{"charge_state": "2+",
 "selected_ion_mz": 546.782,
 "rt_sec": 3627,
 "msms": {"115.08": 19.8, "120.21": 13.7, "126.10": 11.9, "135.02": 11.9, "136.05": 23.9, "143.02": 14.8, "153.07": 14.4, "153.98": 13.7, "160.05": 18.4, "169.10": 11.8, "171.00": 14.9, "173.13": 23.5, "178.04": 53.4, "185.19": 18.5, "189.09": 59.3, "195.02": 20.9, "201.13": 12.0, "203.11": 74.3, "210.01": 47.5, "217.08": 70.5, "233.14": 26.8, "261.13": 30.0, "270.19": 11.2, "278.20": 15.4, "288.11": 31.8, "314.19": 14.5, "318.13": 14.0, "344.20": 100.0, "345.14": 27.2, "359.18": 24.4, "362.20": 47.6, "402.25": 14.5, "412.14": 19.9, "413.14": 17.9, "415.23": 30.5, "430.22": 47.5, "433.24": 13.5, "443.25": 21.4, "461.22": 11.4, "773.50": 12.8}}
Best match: SEAAAPYTVLA
Confidence: 99%
Elemental formula: C49H77N11O17; Monoisotopic mass: 1091.5499 Da; Bonds covered: 5 of 10; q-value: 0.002; Cleavage: one end was not made by the enzyme; Stretches of unproven order: S1-E2, P6-V9, L10-A11
Assignments: 203.11 = y2+, 217.08 = b2+, 189.09 = a2+, 430.22 = b5+, 288.11 = b3+, 359.18 = b4+, 136.05 = imm. Y, 412.14 = b5-H2O+, 185.19 = y2-H2O+, 402.25 = a5+, 270.19 = b3-H2O+

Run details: Proteins were proteolysed with trypsin. For these spectra the fragmentation method was HCD. Fragment m/z values are accurate only to about 0.5.